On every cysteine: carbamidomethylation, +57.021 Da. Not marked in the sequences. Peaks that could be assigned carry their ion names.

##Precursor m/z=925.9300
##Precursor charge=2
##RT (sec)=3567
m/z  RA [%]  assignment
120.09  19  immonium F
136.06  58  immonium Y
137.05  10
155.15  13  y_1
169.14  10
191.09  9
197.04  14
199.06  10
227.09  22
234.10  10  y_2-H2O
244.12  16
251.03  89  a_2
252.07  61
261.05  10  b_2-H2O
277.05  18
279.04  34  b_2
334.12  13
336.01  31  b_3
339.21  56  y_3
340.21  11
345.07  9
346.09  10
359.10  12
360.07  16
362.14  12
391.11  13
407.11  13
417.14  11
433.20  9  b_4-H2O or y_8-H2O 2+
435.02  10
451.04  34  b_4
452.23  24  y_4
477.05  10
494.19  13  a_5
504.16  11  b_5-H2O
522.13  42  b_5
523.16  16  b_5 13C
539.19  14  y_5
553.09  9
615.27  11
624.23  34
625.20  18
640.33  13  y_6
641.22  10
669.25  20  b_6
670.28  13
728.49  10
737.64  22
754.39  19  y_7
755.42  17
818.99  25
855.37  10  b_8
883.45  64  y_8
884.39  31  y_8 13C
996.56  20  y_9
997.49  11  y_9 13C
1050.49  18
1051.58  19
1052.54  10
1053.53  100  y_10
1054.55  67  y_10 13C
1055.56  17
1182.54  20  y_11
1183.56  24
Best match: DYGDAFEGIENTSLSPK[Label:13C(6)15N(2)] - very strong
Intensity explained: 60%; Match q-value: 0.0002; Source protein: Transcriptional modulator WTM1 (WTM1, Q12363); Location: 84-100; Precursor neutral mass: 1849.845 Da; Order taken from the database: D1-Y2, S15-P16

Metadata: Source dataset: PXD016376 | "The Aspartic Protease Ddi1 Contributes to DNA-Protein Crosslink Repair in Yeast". Source organism: Saccharomyces cerevisiae. Conditions of this sample: material: chromatin fraction. Digestion: trypsin. Mass spectrometer: Orbitrap Fusion. Fragmentation method: HCD. Fragment m/z values are accurate only to about 0.5.